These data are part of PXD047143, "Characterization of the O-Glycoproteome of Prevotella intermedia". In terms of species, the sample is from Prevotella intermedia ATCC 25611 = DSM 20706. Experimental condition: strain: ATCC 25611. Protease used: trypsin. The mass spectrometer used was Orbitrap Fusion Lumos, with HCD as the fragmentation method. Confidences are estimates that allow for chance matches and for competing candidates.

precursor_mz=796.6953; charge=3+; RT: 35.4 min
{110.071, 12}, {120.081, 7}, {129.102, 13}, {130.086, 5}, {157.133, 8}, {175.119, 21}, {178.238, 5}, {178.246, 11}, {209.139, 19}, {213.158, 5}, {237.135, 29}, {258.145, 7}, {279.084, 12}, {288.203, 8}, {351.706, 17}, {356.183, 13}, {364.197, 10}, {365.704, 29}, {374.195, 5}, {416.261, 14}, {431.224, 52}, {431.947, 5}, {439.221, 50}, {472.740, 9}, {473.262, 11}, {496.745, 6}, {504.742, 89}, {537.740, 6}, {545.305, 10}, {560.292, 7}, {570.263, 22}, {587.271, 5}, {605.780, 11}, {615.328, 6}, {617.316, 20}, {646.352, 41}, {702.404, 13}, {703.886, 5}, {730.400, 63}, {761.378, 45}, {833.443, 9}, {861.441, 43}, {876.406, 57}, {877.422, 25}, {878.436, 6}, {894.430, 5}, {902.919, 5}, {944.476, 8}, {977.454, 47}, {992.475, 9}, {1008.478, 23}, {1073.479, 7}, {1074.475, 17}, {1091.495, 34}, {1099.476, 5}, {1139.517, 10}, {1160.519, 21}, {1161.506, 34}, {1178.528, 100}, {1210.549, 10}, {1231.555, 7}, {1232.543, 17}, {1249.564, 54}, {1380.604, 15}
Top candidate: HVHVSGLMM(+15.99)MASNTDDTEQIR (prob. 50%); alternatively HVHVSGLM(+15.99)MMASNTDDTEQIR (prob. 50%)
Labelled peaks (top candidate): y1 +R (175.119), y2 +I (288.203), y3 +Q (416.261), y4 +E (545.305), y5 +T (646.352), y6 +D (761.378), y7 +D (876.406), y8 +T (977.454), y9 +N (1091.495), y10 +S (1178.528), y11 +A (1249.564), y12 +M (1380.604), b2 +HV (237.135), b3 +H (374.195), b4 +V (473.262), b5 +S (560.292), b6 +G (617.316), b7 +L (730.400), b7 2+ (365.704), b8 +M (861.441), b8 2+ (431.224), b9 +M(+15.99) (1008.478), b9 2+ (504.742), b10 +M (1139.517), b10 2+ (570.263), b11 +A (1210.549), b11 2+ (605.780), y9-H2O (1073.479), y9-NH3 (1074.475), y9-NH3 2+ (537.740), y10-H2O (1160.519), y10-NH3 (1161.506), y11-H2O (1231.555), y11-NH3 (1232.543), b3-H2O (356.183), b9-CH4SO (944.476), a2 (209.139), a7 (702.404), a8 (833.443), int. SGL (258.145), int. MM(+15.99) (279.084), H immonium (110.071)